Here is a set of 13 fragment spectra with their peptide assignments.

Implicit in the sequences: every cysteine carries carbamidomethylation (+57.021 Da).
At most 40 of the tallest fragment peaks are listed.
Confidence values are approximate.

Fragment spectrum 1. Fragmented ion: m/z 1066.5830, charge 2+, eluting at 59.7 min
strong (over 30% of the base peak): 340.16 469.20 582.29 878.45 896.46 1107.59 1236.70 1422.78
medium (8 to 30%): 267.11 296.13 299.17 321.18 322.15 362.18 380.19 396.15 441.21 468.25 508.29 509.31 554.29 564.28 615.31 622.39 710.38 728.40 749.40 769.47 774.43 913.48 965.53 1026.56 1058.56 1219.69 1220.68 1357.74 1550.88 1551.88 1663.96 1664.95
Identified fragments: internal HE at 267.11, internal LGQ at 299.17, y3 at 321.18, b3-H2O at 322.15, b3 at 340.16, internal HEL-H2O at 362.18, internal HEL at 380.19, a4 at 441.21, y4 at 468.25, b4 at 469.20, internal HELK at 508.29, internal PILGQ at 509.31, a5 at 554.29, b5-H2O at 564.28, b5 at 582.29, y5 at 615.31, internal PILGQL at 622.39, b6 at 710.38, y6 at 728.40, b7-H2O at 878.45, b7 at 896.46, y8 at 913.48, y16²⁺ at 965.53, y9 at 1026.56, b10 at 1219.69, y11 at 1236.70, y12 at 1422.78, y13 at 1550.88, y13 iso1 at 1551.88, y14 at 1663.96
Sequence: TTHELKWPILGQLFFSSK
Est. probability: 99%
Matched intensity: 83%

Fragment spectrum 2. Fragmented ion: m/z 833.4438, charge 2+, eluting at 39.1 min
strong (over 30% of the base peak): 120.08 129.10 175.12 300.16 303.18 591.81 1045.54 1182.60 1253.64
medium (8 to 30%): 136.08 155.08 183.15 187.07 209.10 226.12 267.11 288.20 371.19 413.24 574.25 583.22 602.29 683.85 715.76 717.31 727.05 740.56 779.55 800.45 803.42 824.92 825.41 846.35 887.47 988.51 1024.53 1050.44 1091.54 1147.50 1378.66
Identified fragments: imm F at 120.08, y1 at 175.12, b2 at 187.07, internal AH at 209.10, b3 at 300.16, b4 at 413.24, y10²⁺ at 591.81, y12²⁺ at 683.85, y6 at 800.45, precursor-NH3²⁺ at 824.92, y7 at 887.47, y8 at 988.51, y9 at 1045.54, y10 at 1182.60, y11 at 1253.64
Sequence: DALLAHGTSFLLHDR
Est. probability: 99%
Matched intensity: 54%

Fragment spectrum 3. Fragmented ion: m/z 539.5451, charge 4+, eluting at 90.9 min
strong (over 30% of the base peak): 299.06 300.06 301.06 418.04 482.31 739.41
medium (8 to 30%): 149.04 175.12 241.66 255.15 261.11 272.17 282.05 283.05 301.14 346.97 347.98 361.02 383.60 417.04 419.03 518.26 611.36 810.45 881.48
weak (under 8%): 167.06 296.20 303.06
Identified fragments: y1 at 175.12, y4²⁺ at 241.66, y2-NH3 at 255.15, y2 at 272.17, y4 at 482.31, b5 at 518.26, y5 at 611.36, y7 at 739.41, y8 at 810.45, y9 at 881.48
Sequence: ADIFALALTVVCAAGAEPLPR
Est. probability: 90%
Matched intensity: 39%

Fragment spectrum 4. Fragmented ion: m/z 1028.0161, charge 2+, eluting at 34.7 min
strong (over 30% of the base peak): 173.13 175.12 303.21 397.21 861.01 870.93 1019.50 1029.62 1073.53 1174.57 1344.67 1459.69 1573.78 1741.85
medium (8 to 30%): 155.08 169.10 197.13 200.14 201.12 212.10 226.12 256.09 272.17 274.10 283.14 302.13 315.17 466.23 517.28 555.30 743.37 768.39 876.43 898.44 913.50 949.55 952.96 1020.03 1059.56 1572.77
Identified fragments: internal PA at 169.10, a2 at 173.13, y1 at 175.12, b2 at 201.12, internal NP at 212.10, internal NPA at 283.14, y2 at 303.21, b3 at 315.17, internal PALD at 397.21, b5-NH3 at 466.23, y4 at 555.30, y6 at 743.37, b8 at 768.39, y16²⁺ at 870.93, y8 at 913.50, precursor-NH3²⁺ at 1019.50, y9 at 1073.53, y10 at 1174.57, y12 at 1344.67, y13 at 1459.69, y14 at 1572.77, y14 iso1 at 1573.78
Sequence: SLNPALDGLTCGLTSHDKR
Est. probability: 99%
Matched intensity: 67%

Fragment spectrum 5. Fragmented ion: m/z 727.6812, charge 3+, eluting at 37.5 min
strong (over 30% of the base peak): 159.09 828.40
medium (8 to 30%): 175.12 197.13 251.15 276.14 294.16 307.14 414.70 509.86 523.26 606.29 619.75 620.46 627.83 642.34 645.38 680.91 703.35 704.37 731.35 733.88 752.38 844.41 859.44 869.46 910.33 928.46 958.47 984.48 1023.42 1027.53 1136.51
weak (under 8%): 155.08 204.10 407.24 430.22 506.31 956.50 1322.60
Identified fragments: imm W at 159.09, b3-H2O at 276.14, b3 at 294.16, y2 at 307.14, b4 at 407.24, b8²⁺ at 430.22, b5 at 506.31, b9²⁺ at 523.26, b7-H2O at 704.37, b8 at 859.44, y7 at 910.33, y8 at 1023.42, y9 at 1136.51, y10 at 1322.60
Sequence: GVHIVSEHWLLDCAQECK
Est. probability: 90%
Matched intensity: 34%

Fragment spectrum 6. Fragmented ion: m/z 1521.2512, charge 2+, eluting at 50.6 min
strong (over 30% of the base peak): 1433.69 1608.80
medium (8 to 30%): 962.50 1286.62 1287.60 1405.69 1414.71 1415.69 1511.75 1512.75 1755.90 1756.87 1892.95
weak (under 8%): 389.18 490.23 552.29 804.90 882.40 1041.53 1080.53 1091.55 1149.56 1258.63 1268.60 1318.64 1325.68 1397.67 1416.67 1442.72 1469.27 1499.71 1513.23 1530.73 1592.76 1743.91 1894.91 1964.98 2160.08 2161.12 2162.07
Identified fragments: internal PYQ at 389.18, b5 at 490.23, internal PVAHF at 552.29, y16²⁺ at 804.90, b8 at 882.40, y10 at 962.50, y21²⁺ at 1080.53, y11 at 1091.55, b11 at 1149.56, a12 at 1258.63, b12-H2O at 1268.60, b12 at 1286.62, b25-H2O²⁺ at 1287.60, y14-NH3 at 1397.67, a13 at 1405.69, y14 at 1414.71, b13-H2O at 1415.69, b13-NH3 at 1416.67, b13 at 1433.69, y15 at 1511.75, precursor-NH3²⁺ at 1512.75, b14 at 1530.73, y16 at 1608.80, y17 at 1755.90, y18 at 1892.95, y21 at 2160.08
Sequence: SAFSPYQTPVAHFPPPPEEPTATAAFGAR
Est. probability: 90%
Matched intensity: 84%

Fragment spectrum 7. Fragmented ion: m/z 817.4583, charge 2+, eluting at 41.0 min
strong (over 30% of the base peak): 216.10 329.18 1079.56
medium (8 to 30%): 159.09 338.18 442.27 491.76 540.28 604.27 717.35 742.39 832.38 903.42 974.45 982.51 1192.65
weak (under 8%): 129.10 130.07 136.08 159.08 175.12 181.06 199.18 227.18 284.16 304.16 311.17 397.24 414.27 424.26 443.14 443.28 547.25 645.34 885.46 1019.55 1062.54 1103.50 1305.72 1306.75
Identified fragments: imm Y at 136.08, y1 at 175.12, internal LI-CO at 199.18, b2 at 216.10, internal LI at 227.18, b3-H2O at 311.17, b3 at 329.18, y2 at 338.18, a4 at 414.27, b4-H2O at 424.26, b4 at 442.27, y8²⁺ at 491.76, y9²⁺ at 540.28, internal PPVHVD at 645.34, y7 at 885.46, y8 at 982.51, y9-NH3 at 1062.54, y9 at 1079.56, y10 at 1192.65, y11 at 1305.72
Sequence: SQLILPPPVHVDYR
Est. probability: 99%
Matched intensity: 70%

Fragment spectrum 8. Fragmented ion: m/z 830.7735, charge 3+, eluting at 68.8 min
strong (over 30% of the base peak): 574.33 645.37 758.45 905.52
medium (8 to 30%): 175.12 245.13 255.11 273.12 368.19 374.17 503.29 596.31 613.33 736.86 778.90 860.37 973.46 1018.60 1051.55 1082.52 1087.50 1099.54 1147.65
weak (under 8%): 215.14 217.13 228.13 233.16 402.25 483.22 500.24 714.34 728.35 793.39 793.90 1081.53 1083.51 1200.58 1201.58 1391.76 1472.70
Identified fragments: y1 at 175.12, internal TL at 215.14, internal LN at 228.13, a3 at 245.13, b3-H2O at 255.11, b3 at 273.12, b4-H2O at 368.19, internal PFE at 374.17, y3 at 402.25, b5-NH3 at 483.22, b5 at 500.24, y4 at 503.29, y5 at 574.33, b6-NH3 at 596.31, b6 at 613.33, y6 at 645.37, b13²⁺ at 736.86, y7 at 758.45, b14²⁺ at 793.39, b14²⁺ iso1 at 793.90, y8 at 905.52, y9 at 1018.60, b10-H2O at 1081.53, b10 at 1099.54, y10 at 1147.65, y12 at 1391.76, b13 at 1472.70
Sequence: NGTLNIKQDDPFELFIAATNIR
Est. probability: 99%
Matched intensity: 83%

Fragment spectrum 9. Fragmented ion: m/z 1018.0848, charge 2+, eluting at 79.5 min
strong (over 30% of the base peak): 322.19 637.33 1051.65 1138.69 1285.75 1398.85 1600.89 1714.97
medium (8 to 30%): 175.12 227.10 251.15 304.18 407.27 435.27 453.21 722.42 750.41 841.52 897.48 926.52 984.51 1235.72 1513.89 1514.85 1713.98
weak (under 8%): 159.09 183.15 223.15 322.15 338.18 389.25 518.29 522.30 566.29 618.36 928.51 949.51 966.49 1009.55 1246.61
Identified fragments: y1 at 175.12, internal LH-CO at 223.15, internal LH at 251.15, b3-H2O at 304.18, b3 at 322.19, internal HLS at 338.18, y3 at 389.25, a4 at 407.27, b4 at 435.27, internal HLSD at 453.21, y4 at 518.29, b5 at 522.30, b6 at 637.33, a7 at 722.42, b7 at 750.41, y7 at 841.52, b8 at 897.48, b9 at 984.51, y9 at 1051.65, y10 at 1138.69, y11 at 1285.75, y12 at 1398.85, y14 at 1600.89, y15 at 1713.98, y15 iso1 at 1714.97
Sequence: ALHLSDLFSPLPILELTR
Est. probability: 99%
Matched intensity: 84%

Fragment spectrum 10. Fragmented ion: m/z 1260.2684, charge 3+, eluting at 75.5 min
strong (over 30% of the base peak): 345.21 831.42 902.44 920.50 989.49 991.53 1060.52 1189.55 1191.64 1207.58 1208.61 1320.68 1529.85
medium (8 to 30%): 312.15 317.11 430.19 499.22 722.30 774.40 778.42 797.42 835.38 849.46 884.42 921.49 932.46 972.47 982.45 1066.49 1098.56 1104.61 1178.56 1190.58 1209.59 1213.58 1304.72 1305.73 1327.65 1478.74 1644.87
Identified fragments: b3 at 317.11, y3 at 345.21, b4 at 430.19, internal PDASQ at 499.22, b6 at 722.30, y7 at 774.40, y8 at 831.42, b7 at 835.38, y9 at 932.46, y10-NH3 at 972.47, b8 at 982.45, y10 at 989.49, y11 at 1060.52, b10-H2O at 1178.56, y24-NH3²⁺ at 1189.55, y12-NH3 at 1190.58, y12 at 1207.58, y13 at 1320.68, y15 at 1478.74
Sequence: SNDLYELFTLTSPDASQSTETSAIFAGTGSDVQTPK
Est. probability: 90%
Matched intensity: 47%

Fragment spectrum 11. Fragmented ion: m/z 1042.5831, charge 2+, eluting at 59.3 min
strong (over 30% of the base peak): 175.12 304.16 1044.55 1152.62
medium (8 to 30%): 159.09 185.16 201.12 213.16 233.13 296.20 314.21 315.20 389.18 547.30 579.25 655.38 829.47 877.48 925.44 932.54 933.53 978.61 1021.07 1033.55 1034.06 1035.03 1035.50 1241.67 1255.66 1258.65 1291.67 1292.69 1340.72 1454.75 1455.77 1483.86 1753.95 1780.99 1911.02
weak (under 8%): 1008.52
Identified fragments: imm W at 159.09, y1 at 175.12, a2 at 185.16, b2 at 213.16, b3-H2O at 296.20, y2 at 304.16, b3 at 314.21, y7 at 829.47, y14-NH3²⁺ at 877.48, b7 at 932.54, precursor-NH3²⁺ at 1034.06, y10 at 1152.62, b10 at 1255.66, y12-NH3 at 1454.75, y14-NH3 at 1753.95, b15 at 1780.99
Sequence: VITLWYRPPELLLGEER
Est. probability: 90%
Matched intensity: 53%

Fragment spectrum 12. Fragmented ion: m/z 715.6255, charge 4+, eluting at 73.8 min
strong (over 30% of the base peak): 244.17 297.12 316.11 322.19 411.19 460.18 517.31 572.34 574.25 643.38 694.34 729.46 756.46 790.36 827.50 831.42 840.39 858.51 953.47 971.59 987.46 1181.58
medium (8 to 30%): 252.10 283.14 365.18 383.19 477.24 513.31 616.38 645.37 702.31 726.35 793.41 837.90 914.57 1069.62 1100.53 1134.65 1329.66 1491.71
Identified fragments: y2 at 244.17, b3 at 316.11, b4-H2O at 411.19, y5 at 572.34, b5-H2O at 574.25, y6 at 643.38, internal PEDREV at 726.35, y7 at 756.46, y8 at 827.50, y10 at 1069.62
Sequence: EGELYFPEDREVNLVELALATNIPK
Est. probability: 90%
Matched intensity: 35%

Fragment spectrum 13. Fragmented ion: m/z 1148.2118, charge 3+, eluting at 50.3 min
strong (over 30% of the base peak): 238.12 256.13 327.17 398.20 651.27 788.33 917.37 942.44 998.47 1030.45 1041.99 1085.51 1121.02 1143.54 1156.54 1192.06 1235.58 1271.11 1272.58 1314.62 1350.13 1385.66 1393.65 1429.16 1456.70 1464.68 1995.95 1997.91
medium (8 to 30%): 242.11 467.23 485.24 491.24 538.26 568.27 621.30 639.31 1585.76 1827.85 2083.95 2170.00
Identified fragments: internal APS-H2O at 238.12, b3-H2O at 242.11, internal APS at 256.13, internal APSA at 327.17, internal PSAAA at 398.20, internal PSAAAS at 485.24, y4 at 491.24, b7-H2O at 568.27, b8-H2O at 639.31, y5 at 651.27, y6 at 788.33, y7 at 917.37, y19²⁺ at 998.47, y8 at 1030.45, y20²⁺ at 1041.99, y21²⁺ at 1085.51, y22²⁺ at 1121.02, y9 at 1143.54, y23²⁺ at 1156.54, y24²⁺ at 1192.06, y25²⁺ at 1235.58, y26²⁺ at 1271.11, y10 at 1272.58, y27²⁺ at 1314.62, y28²⁺ at 1350.13, y11 at 1385.66, y29²⁺ at 1393.65, y30²⁺ at 1429.16, y12 at 1456.70, y31²⁺ at 1464.68, y13 at 1585.76, y17 at 1827.85, y19 at 1995.95, y21 at 2170.00
Sequence: STAPSAAASASASAAASSPAGGGAEALELLEHCGVCR
Est. probability: 90%
Matched intensity: 89%

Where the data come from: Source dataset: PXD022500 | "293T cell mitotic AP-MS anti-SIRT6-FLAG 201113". The sample originates from Homo sapiens. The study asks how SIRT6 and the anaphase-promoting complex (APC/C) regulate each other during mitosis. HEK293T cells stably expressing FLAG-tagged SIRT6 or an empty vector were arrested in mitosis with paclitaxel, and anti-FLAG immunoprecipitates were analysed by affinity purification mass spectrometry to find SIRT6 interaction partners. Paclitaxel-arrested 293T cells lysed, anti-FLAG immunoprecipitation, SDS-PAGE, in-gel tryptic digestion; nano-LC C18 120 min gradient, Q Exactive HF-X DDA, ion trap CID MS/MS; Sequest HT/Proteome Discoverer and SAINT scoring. Sample conditions: strain: HEK293T; material: cells; treatment: paclitaxel (mitotic arrest); time: mitosis; medium: DMEM with 10% fetal bovine serum; extract: anti-FLAG immunoprecipitation, in-gel digest. Protease used: trypsin. Spectra were acquired by HCD fragmentation.